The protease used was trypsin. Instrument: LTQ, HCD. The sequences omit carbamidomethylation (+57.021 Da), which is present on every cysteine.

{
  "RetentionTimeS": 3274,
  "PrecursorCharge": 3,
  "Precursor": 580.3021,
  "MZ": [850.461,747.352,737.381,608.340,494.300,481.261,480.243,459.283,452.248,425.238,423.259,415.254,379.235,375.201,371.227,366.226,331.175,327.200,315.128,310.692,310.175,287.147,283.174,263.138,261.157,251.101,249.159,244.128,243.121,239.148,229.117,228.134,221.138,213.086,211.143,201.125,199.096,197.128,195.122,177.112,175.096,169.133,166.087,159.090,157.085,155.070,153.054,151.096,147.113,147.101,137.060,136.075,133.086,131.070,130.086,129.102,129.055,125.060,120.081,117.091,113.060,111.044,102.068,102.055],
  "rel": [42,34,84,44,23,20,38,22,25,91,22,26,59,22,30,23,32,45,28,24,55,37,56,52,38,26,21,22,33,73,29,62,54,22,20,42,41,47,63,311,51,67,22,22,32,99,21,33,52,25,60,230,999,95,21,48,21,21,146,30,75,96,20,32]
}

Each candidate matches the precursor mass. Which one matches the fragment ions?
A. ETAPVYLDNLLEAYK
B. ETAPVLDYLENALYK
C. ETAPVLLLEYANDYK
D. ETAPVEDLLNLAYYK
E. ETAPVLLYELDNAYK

Chosen: B (ETAPVLDYLENALYK).

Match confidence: 99%
Peak identities:
  147.113 y1+
  310.175 y2+
  423.259 y3+
  494.300 y4+
  608.340 y5+
  737.381 y6+
  850.461 y7+
  129.102 y1-H2O+
  130.086 y1-NH3+
  213.086 b2-H2O+
  480.243 b5-H2O+
  102.055 a1+
  136.075 Y immonium